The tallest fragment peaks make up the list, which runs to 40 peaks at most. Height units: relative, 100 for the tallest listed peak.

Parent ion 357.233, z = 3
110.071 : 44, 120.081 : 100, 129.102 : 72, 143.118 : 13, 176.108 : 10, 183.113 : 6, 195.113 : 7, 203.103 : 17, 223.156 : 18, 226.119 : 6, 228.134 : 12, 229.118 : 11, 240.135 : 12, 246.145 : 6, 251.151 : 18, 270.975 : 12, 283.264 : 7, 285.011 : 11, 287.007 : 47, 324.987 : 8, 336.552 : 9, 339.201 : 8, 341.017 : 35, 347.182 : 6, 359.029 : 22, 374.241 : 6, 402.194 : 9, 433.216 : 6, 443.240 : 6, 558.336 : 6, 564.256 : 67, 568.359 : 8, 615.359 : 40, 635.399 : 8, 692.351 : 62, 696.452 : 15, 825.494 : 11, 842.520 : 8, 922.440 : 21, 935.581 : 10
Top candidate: KLRQAVKQV
Confidence in the match: leaning, 80%
Matched peaks: 696.452 (b6), 228.134 (y2-18), 229.118 (y2-17), 935.581 (b8-17), 246.145 (y2), 374.241 (y3)

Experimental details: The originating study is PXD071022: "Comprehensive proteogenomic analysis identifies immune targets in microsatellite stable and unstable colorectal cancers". The sample originates from Homo sapiens. Sample details: material: primary tumor tissue (colon); clinical group: colorectal adenocarcinoma; extract: HLA class I peptides (W6/32 immunoprecipitation). The peptides were measured without protease digestion. Spectra were acquired on Orbitrap Ascend.